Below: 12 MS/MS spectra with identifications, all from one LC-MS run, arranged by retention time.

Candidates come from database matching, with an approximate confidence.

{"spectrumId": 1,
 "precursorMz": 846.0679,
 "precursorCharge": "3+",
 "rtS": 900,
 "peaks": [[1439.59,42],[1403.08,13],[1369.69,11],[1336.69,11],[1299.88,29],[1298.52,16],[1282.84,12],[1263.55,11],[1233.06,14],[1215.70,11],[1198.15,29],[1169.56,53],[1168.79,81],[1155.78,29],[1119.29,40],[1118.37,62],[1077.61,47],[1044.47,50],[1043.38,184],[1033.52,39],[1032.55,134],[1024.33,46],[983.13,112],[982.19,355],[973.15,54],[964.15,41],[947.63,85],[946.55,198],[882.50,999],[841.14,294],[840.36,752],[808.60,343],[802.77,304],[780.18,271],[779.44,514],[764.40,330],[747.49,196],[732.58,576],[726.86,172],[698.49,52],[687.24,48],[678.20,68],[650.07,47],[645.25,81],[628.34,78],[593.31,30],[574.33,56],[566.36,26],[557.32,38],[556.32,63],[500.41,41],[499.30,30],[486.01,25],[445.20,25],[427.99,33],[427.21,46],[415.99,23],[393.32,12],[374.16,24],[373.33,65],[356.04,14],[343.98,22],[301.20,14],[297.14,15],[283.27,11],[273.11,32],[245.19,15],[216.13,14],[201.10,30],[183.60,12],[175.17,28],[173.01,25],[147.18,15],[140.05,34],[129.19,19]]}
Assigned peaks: 1043.38: y(11)+, 1439.59: y(15)+, 882.50: y(18)++ +PAR, 946.55: y(19)++ +K, 982.19: y(20)++ +A, 1032.55: y(21)++ +T, 726.86: y(22)+++ +N, 1168.79: y(24)++ +TG, 779.44: y(24)+++, 201.10: b(2)+ +AE, 574.33: b(6)+, 645.25: b(7)+ +A, 747.49: b(15)++, 964.15: b(20)++, 593.31: y(6)-NH3+, 764.40: y(8)-H2O+, 628.34: b(7)-NH3+, 173.01: a(2)+, 445.20: a(5)+, 840.36: precursor-H2O+++, 1044.47: y(11)+ 13C
Hits:
1. AETGNTAKPARPPSDSSSTASSSSSR: 90%
Molecular formula: C99H166N34O44
Share of listed intensity explained: 56%
Observed mass: 2535.182 Da

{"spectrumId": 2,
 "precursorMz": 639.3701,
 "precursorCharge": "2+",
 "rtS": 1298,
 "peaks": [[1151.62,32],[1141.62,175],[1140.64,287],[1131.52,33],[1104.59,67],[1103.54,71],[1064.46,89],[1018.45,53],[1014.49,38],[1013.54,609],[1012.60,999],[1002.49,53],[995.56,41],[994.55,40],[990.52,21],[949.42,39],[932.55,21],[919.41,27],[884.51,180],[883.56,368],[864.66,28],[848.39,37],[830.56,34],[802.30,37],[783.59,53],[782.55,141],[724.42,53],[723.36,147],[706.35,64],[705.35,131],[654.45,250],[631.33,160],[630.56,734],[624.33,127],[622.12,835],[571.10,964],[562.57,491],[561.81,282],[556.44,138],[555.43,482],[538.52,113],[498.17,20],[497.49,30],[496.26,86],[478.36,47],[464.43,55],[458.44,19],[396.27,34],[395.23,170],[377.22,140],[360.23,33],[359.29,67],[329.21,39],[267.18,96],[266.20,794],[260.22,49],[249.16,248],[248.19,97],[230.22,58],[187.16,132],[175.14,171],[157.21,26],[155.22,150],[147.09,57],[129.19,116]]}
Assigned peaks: 175.14: y(1)+ +R, 359.29: y(3)+ +AI, 458.44: y(4)+ +V, 555.43: y(5)+ +P, 654.45: y(6)+ +V, 782.55: y(7)+ +K, 883.56: y(8)+ +T, 1012.60: y(9)+ +E, 1140.64: y(10)+ +Q, 571.10: y(10)++, 266.20: b(2)+ +HQ, 395.23: b(3)+ +E, 496.26: b(4)+ +T, 624.33: b(5)+ +K, 723.36: b(6)+ +V, 919.41: b(8)+ +PV, 990.52: b(9)+ +A, 1103.54: b(10)+ +I, 157.21: y(1)-H2O+, 994.55: y(9)-H2O+, 995.56: y(9)-NH3+, 561.81: y(10)-H2O++, 248.19: b(2)-H2O+, 249.16: b(2)-NH3+, 377.22: b(3)-H2O+, 478.36: b(4)-H2O+, 705.35: b(6)-H2O+, 630.56: precursor-H2O++, 396.27: b(3)+ 13C, 556.44: y(5)+ 13C, 724.42: b(6)+ 13C, 783.59: y(7)+ 13C, 884.51: y(8)+ 13C, 1013.54: y(9)+ 13C, 1141.62: y(10)+ 13C
Hits:
1. HQETKVPVAIR: 99%
Molecular formula: C56H96N18O16
Share of listed intensity explained: 73%
Observed mass: 1276.726 Da

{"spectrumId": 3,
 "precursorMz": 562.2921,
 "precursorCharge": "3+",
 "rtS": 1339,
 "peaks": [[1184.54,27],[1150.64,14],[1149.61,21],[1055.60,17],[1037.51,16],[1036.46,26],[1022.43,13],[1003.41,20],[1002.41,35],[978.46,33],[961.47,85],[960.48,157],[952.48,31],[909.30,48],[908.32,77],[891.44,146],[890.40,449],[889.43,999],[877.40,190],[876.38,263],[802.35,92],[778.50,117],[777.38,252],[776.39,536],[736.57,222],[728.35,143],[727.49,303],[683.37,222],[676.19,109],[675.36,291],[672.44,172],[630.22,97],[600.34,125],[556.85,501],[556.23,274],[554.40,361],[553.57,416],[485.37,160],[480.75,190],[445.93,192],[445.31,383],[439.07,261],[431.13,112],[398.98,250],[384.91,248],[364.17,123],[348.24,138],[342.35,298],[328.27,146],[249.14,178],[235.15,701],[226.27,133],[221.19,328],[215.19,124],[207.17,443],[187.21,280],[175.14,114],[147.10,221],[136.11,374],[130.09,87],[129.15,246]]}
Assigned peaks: 147.10: y(1)+ +K, 630.22: y(5)+, 802.35: y(7)+ +GD, 889.43: y(8)+ +S, 445.31: y(8)++, 1002.41: y(9)+ +I, 1149.61: y(10)+ +F, 683.37: b(5)+, 342.35: b(5)++, 1055.60: b(9)+, 1184.54: b(10)+ +E, 129.15: y(1)-H2O+, 215.19: a(2)+, 890.40: y(8)+ 13C, 1003.41: y(9)+ 13C, 1150.64: y(10)+ 13C
Hits:
1. ELRHFISGDEPKEK: 99%
Molecular formula: C74H117N21O24
Share of listed intensity explained: 26%
Observed mass: 1683.854 Da

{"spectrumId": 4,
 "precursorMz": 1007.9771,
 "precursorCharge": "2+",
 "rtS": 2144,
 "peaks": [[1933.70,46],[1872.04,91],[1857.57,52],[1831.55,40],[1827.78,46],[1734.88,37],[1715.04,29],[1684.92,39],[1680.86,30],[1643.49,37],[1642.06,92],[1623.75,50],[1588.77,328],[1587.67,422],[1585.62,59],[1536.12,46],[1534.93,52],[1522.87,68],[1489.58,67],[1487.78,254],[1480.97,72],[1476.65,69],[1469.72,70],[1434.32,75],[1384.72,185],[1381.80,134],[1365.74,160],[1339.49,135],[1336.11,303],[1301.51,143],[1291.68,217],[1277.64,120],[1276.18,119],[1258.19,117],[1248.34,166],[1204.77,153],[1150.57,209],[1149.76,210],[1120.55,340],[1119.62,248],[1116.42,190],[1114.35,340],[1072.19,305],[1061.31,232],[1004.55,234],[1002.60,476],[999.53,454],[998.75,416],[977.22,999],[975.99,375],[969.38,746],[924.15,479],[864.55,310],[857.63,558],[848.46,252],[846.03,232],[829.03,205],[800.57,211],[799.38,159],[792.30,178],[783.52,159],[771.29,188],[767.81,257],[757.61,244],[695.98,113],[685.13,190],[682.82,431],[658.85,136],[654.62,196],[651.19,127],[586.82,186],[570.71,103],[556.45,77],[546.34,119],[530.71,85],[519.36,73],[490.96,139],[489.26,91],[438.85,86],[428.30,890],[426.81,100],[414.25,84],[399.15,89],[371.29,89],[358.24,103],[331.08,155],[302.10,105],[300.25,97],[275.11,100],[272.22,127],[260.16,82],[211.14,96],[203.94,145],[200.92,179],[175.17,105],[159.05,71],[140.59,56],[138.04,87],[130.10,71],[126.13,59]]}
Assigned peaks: 331.08: y(3)+ +PSK, 428.30: y(4)+ +P, 556.45: y(5)+ +K, 799.38: y(7)+ +SR, 1114.35: y(9)+ +WE, 1277.64: y(10)+ +Y, 682.82: y(11)++ +S, 857.63: y(14)++ +AYD, 302.10: b(3)+ +SVD, 651.19: b(6)+ +AYD, 1587.67: b(13)+, 1684.92: b(14)+ +P, 130.10: y(1)-NH3+, 998.75: precursor-H2O++, 1588.77: b(13)+ 13C
Hits:
1. SVDAYDSYWESRKPPSK: 90%
Molecular formula: C90H131N23O30
Share of listed intensity explained: 23%
Observed mass: 2013.940 Da

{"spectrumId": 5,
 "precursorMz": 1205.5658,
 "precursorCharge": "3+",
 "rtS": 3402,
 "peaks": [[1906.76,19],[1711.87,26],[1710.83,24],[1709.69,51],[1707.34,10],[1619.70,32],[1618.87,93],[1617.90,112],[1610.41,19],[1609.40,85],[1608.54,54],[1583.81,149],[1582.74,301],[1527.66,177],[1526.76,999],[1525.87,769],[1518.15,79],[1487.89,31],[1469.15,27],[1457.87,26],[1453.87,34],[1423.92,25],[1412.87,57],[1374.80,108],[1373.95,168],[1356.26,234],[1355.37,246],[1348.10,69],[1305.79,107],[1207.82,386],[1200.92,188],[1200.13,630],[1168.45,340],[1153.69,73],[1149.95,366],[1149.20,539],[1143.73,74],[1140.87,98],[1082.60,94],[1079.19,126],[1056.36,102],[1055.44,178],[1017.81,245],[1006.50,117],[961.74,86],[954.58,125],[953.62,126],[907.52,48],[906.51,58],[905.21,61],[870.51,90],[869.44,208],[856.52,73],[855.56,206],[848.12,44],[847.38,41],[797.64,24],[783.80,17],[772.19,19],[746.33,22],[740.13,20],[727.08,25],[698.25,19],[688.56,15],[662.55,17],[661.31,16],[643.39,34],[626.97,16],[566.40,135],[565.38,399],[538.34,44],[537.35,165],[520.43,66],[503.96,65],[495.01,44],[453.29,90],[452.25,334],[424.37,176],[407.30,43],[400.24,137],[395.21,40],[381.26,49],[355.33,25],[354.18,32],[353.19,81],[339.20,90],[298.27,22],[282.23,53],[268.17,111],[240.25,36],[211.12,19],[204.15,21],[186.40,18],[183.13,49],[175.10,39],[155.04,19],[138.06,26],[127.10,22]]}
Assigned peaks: 175.10: y(1)+ +R, 400.24: y(4)+ +PAG, 643.39: y(6)+ +NE, 869.44: y(8)+ +PE, 1006.50: y(9)+ +H, 503.96: y(9)++, 727.08: y(13)++, 1709.69: y(16)+ +GSI, 855.56: y(16)++, 961.74: y(18)++ +PD, 1140.87: y(21)++ +RTT, 1355.37: y(24)++ +HYE, 1412.87: y(25)++ +D, 1525.87: y(27)++ +PE, 1017.81: y(27)+++, 1055.44: y(28)+++ +L, 1617.90: y(29)++ +A, 1079.19: y(29)+++, 1149.20: y(31)+++ +PL, 268.17: b(3)+ +LGP, 381.26: b(4)+ +L, 452.25: b(5)+ +A, 565.38: b(6)+ +L, 906.51: b(9)+ +PED, 746.33: b(13)++, 953.62: b(17)++, 1373.95: b(25)++, 240.25: a(3)+, 353.19: a(4)+, 424.37: a(5)+, 537.35: a(6)+, 453.29: b(5)+ 13C, 566.40: b(6)+ 13C, 870.51: y(8)+ 13C, 1710.83: y(16)+ 13C
Hits:
1. LGPLALPEDHYERTTPDGSIGEMEHPENEPAGR: 99%
Molecular formula: C154H236N44O55S
Share of listed intensity explained: 47%
Observed mass: 3613.676 Da

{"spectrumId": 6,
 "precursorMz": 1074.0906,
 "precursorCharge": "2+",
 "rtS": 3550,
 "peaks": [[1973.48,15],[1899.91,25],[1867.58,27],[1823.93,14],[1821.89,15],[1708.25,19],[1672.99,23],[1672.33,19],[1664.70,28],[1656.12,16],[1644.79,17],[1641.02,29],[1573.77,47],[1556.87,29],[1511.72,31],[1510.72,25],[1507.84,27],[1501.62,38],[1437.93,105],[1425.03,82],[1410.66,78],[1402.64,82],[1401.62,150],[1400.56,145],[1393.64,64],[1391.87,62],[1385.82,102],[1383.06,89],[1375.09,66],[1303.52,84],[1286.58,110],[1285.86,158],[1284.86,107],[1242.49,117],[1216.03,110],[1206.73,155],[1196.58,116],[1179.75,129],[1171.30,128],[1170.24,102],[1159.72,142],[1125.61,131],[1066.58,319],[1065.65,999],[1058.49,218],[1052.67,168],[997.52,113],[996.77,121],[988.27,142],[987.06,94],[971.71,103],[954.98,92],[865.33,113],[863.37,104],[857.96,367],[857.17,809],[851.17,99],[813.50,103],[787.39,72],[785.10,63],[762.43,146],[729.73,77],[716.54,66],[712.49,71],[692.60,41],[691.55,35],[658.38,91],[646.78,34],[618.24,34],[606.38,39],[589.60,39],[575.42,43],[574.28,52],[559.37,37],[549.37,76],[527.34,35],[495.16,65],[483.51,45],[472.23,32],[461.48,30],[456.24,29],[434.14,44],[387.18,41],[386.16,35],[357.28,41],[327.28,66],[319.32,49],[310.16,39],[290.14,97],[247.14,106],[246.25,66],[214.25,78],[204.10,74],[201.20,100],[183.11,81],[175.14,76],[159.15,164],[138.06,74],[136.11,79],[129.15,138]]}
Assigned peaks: 175.14: y(1)+ +R, 762.43: y(7)+, 988.27: y(9)+ +PE, 1125.61: y(10)+ +H, 1425.03: y(12)+ +WI, 1511.72: y(13)+ +S, 214.25: b(2)+ +GR, 327.28: b(3)+ +I, 1159.72: b(10)+, 1385.82: b(12)+ +PE, 987.06: b(18)++, 357.28: y(3)-H2O+, 658.38: y(6)-NH3+, 310.16: b(3)-NH3+, 618.24: b(6)-H2O+, 159.15: Imm-W
Hits:
1. GRIPVLSWIHPESQATVTR: 99%
Molecular formula: C96H155N29O27
Share of listed intensity explained: 15%
Observed mass: 2146.167 Da

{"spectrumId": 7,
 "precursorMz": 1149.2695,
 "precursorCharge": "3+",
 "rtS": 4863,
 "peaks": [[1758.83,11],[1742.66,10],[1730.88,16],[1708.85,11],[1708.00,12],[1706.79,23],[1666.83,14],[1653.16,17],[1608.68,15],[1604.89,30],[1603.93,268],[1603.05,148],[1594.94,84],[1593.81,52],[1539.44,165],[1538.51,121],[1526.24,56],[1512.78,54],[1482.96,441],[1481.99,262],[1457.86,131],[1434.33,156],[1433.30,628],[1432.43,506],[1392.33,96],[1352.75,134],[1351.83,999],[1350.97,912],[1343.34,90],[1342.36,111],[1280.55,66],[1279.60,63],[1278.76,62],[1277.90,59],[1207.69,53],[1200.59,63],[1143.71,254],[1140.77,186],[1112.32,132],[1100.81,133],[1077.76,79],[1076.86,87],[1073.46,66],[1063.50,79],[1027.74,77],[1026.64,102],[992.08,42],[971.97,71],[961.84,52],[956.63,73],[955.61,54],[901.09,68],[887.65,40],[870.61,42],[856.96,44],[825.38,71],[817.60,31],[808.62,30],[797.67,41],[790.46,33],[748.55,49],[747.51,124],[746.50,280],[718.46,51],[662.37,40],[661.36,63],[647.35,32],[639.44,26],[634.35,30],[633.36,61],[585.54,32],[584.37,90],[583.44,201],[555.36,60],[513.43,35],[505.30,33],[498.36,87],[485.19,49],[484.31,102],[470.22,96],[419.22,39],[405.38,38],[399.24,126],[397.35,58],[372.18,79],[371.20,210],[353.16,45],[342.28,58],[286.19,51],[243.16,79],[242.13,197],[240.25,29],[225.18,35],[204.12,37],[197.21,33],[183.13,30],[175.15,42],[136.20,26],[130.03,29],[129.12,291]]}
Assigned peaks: 397.35: y(3)+ +HIK, 639.44: y(5)+ +LE, 1063.50: y(8)+ +THW, 1279.60: y(10)+ +ES, 1706.79: y(14)+, 1350.97: y(22)++, 1432.43: y(23)++ +Y, 1481.99: y(24)++ +V, 1538.51: y(25)++ +I, 1603.05: y(26)++ +E, 242.13: b(2)+ +LK, 371.20: b(3)+ +E, 484.31: b(4)+ +I, 583.44: b(5)+ +V, 746.50: b(6)+ +Y, 870.61: b(14)++, 1100.81: b(27)+++, 129.12: y(1)-H2O+, 225.18: b(2)-NH3+, 353.16: b(3)-H2O+, 1143.71: precursor-H2O+++, 136.20: Imm-Y, 584.37: b(5)+ 13C, 747.51: b(6)+ 13C
Hits:
1. LKEIVYPTIEETHWLSNLESTHWLEHIK: 98%
Molecular formula: C160H241N39O46
Share of listed intensity explained: 39%
Observed mass: 3444.787 Da

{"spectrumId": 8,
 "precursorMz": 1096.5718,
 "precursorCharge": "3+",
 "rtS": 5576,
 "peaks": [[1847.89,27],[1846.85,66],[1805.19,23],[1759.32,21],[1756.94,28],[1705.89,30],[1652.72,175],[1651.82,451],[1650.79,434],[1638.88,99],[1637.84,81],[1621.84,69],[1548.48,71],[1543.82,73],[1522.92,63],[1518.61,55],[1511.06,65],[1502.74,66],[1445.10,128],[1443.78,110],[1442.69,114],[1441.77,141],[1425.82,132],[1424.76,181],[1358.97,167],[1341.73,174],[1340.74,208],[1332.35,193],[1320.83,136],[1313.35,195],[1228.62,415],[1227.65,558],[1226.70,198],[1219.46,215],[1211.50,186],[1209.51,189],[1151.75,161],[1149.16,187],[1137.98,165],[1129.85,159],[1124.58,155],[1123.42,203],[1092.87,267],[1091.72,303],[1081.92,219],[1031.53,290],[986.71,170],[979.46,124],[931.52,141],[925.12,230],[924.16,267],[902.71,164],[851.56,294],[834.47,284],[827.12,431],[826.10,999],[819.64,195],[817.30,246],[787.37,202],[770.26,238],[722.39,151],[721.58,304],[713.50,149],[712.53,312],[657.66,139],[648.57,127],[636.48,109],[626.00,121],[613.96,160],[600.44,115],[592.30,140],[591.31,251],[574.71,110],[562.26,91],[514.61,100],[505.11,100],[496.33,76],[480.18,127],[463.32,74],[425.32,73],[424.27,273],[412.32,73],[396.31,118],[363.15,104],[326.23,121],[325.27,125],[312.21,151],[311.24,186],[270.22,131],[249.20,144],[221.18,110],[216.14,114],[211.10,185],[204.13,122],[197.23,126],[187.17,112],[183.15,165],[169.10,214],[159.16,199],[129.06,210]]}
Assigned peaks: 1227.65: y(12)+, 1340.74: y(13)+ +L, 1650.79: y(17)+, 826.10: y(17)++, 924.16: y(19)++ +PV, 1219.46: y(24)++, 216.14: b(2)+ +QS, 412.32: b(4)+ +PV, 851.56: b(8)+, 657.66: b(12)++, 1441.77: b(13)+ +Q, 721.58: b(13)++, 1637.84: b(15)+ +PV, 819.64: b(15)++, 496.33: y(5)-H2O+, 1424.76: b(13)-NH3+, 817.30: y(8)+ or y(17)-H2O++, 1228.62: y(12)+ 13C, 1341.73: y(13)+ 13C, 1425.82: b(13)-NH3+ 13C, 1442.69: b(13)+ 13C, 1638.88: b(15)+ 13C, 1651.82: y(17)+ 13C
Hits:
1. QSPVKTPIPMSFQPVPGGVLPEALDTSHGTSI: 90%
Molecular formula: C147H235N37O46S
Share of listed intensity explained: 34%
Observed mass: 3286.694 Da

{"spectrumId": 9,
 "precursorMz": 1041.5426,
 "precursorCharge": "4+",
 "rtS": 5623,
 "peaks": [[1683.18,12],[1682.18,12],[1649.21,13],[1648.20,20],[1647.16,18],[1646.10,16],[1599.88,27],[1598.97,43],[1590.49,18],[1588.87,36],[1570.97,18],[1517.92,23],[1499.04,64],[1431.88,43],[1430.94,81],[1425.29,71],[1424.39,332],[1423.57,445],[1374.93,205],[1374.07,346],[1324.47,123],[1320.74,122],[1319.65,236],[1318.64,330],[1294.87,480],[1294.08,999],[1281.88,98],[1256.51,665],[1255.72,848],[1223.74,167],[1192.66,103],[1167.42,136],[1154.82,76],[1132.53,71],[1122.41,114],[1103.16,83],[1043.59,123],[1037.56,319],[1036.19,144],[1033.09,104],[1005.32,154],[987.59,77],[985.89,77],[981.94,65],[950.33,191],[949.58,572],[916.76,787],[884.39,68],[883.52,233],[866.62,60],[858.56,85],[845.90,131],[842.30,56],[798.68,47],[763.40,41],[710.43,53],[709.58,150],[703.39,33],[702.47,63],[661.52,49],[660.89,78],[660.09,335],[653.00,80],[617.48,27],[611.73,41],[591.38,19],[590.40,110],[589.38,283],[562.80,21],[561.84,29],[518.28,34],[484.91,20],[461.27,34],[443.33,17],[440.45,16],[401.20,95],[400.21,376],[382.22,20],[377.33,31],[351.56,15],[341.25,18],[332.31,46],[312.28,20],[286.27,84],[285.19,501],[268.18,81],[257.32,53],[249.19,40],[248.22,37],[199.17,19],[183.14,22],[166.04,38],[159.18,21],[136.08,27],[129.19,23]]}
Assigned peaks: 248.22: y(2)+ +TK, 377.33: y(3)+ +E, 589.38: y(5)+ +PD, 702.47: y(6)+ +I, 858.56: y(8)+ +GV, 987.59: y(9)+ +E, 1318.64: y(12)+ +PYA, 660.09: y(12)++, 1499.04: y(27)++, 1255.72: y(35)+++, 1294.08: y(36)+++ +D, 285.19: b(2)+ +FH, 400.21: b(3)+ +D, 249.19: b(4)++ +P, 653.00: b(12)++, 845.90: b(23)+++, 1324.47: b(24)++ +I, 883.52: b(24)+++, 1423.57: b(26)++ +VV, 949.58: b(26)+++, 1036.19: b(28)+++ +PY, 1588.87: b(29)++ +A, 1192.66: b(33)+++, 129.19: y(1)-H2O+, 268.18: b(2)-NH3+, 257.32: a(2)+, 709.58: b(13)++ or y(13)++, 1374.07: y(25)++ or b(25)++, 136.08: Imm-Y, 401.20: b(3)+ 13C, 590.40: y(5)+ 13C, 703.39: y(6)+ 13C, 1319.65: y(12)+ 13C
Hits:
1. FHDPDSAVVAQHLTNTVFVDRALIVVPYAEGVIPDETK: 99%
Molecular formula: C189H292N48O58
Share of listed intensity explained: 55%
Observed mass: 4162.141 Da

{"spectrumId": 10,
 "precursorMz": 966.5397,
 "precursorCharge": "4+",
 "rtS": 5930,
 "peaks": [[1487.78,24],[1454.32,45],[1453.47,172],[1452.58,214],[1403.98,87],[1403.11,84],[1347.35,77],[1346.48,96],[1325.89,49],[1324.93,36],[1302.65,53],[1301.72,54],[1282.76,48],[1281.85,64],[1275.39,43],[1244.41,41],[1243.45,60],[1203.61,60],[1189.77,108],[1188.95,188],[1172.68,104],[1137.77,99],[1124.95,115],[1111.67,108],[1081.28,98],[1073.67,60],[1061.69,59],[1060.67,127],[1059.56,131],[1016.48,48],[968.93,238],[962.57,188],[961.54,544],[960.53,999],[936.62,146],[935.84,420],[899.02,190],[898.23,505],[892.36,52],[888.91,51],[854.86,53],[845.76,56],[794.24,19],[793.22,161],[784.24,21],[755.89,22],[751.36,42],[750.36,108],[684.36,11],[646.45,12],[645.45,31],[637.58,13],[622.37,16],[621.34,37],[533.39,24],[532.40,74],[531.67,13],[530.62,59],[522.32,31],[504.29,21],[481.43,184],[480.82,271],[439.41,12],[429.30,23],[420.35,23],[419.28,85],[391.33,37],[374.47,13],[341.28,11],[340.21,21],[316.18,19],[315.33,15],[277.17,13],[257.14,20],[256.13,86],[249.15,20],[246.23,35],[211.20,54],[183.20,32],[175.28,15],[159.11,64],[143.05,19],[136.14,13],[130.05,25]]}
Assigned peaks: 246.23: y(2)+ +AR, 522.32: y(4)+ +FE, 621.34: y(5)+ +V, 750.36: y(6)+ +E, 960.53: y(8)+ +PI, 480.82: y(8)++, 1059.56: y(9)+ +V, 1172.68: y(10)+ +L, 1301.72: y(11)+ +E, 1487.78: y(12)+ +W, 1111.67: y(29)+++, 143.05: b(2)+ +AA, 256.13: b(3)+ +L, 419.28: b(4)+ +Y, 532.40: b(5)+ +I, 645.45: b(6)+ +I, 1016.48: b(10)+, 898.23: b(17)++, 1124.95: b(21)++, 1188.95: b(22)++ +Q, 793.22: b(22)+++, 1281.85: b(23)++ +W, 1346.48: b(24)++ +E, 1403.11: b(25)++ +L, 935.84: b(25)+++, 1452.58: b(26)++ +V, 968.93: b(26)+++, 136.14: Imm-Y, 159.11: Imm-W, 420.35: b(4)+ 13C, 533.39: b(5)+ 13C, 622.37: y(5)+ 13C, 646.45: b(6)+ 13C, 751.36: y(6)+ 13C, 961.54: y(8)+ 13C, 1302.65: y(11)+ 13C
Hits:
1. AALYIIGDKAQLKGVRPDPLQQWELVPIEVFEAR: 99%
Molecular formula: C179H284N46O49
Share of listed intensity explained: 65%
Observed mass: 3862.130 Da

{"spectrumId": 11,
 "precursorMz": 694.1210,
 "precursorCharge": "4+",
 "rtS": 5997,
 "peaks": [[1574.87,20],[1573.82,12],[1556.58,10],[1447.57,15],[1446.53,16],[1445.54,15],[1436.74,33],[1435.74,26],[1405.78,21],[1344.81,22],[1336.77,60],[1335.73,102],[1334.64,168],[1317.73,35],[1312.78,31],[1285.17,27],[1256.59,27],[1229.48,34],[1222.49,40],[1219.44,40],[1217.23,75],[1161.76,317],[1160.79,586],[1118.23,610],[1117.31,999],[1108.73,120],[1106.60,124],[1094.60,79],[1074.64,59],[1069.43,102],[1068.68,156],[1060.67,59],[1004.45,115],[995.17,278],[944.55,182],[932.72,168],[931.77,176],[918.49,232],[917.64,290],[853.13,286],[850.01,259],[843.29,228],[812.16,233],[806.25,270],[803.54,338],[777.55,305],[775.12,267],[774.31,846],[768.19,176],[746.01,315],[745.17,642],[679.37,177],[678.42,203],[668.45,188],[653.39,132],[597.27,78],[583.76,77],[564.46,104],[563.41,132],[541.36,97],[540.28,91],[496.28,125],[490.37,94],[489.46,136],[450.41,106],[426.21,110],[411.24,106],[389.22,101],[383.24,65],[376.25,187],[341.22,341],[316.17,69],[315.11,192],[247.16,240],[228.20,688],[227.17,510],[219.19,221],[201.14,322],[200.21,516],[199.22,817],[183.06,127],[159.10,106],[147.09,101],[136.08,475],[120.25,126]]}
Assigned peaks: 147.09: y(1)+ +K, 450.41: y(3)+ +FR, 563.41: y(4)+ +I, 678.42: y(5)+ +D, 777.55: y(6)+ +V, 389.22: y(6)++, 489.46: y(8)++ +TV, 1106.60: y(9)+ +E, 1334.64: y(11)+ +PM, 1435.74: y(12)+ +T, 597.27: y(15)+++ +TDH, 944.55: y(16)++ +V, 995.17: y(17)++ +T, 1117.31: y(19)++ +PF, 745.17: y(19)+++, 1160.79: y(20)++ +S, 774.31: y(20)+++, 1217.23: y(21)++ +L, 850.01: y(22)+++ +N, 227.17: b(2)+ +IL, 341.22: b(3)+ +N, 541.36: b(5)+ +LS, 1317.73: y(11)-NH3+, 199.22: a(2)+, 426.21: a(4)+, 1068.68: y(18)++ or b(10)-H2O+, 120.25: Imm-F, 1335.73: y(11)+ 13C
Hits:
1. ILNLSPFTVTDHTPMETVVDIFRK: 99%
Molecular formula: C126H201N31O37S
Share of listed intensity explained: 45%
Observed mass: 2772.455 Da

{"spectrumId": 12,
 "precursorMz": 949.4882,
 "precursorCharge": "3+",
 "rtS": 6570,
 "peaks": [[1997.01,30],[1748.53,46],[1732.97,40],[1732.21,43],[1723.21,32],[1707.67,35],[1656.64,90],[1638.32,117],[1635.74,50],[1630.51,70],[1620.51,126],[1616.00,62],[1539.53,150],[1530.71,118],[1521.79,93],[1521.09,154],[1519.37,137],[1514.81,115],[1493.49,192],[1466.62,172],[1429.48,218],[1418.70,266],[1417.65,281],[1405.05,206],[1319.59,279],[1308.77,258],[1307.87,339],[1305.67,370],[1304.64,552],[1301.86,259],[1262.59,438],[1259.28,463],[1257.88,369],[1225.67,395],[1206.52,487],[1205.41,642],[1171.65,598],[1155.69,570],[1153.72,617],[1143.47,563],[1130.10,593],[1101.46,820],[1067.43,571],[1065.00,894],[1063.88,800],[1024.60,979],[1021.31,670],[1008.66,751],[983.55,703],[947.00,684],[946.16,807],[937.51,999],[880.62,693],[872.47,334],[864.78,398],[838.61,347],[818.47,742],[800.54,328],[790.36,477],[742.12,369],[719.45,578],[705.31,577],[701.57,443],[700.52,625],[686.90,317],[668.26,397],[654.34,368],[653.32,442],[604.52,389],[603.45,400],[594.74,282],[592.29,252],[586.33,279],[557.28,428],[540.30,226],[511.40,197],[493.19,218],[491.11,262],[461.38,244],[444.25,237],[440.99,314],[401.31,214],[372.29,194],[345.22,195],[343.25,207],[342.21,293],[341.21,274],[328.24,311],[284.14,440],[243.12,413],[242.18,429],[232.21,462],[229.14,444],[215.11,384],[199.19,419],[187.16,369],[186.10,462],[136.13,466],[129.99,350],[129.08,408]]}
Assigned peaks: 232.21: y(2)+ +GR, 444.25: y(4)+ +LV, 557.28: y(5)+ +I, 880.62: y(8)+ +PEP, 440.99: y(8)++, 937.51: y(9)+ +G, 1024.60: y(10)+ +S, 1171.65: y(11)+ +F, 586.33: y(11)++, 603.45: b(9)++, 1304.64: b(10)+ +V, 653.32: b(10)++, 1417.65: b(11)+ +L, 838.61: b(13)++ +EE, 540.30: y(5)-NH3+, 129.08: a(1)+, 186.10: a(2)+, 372.29: a(3)+, 1305.67: b(10)+ 13C, 1418.70: b(11)+ 13C
Hits:
1. RGWVWNQMFVLEEFSGPEPILVGR: 98%
Molecular formula: C133H196N34O34S
Share of listed intensity explained: 24%
Observed mass: 2845.443 Da

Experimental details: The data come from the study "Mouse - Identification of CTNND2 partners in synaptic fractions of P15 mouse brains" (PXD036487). Taxon: Mus musculus. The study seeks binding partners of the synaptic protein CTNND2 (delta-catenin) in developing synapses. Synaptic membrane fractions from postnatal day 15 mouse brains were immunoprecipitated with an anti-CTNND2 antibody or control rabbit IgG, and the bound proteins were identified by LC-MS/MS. The sample: strain: Swiss; material: brain synaptic membrane fraction; time: postnatal day 15. The protease used was trypsin. The instrument in this experiment was Orbitrap Fusion; ions were fragmented by HCD. Fragments were measured at unit resolution, so match them within 0.5 m/z.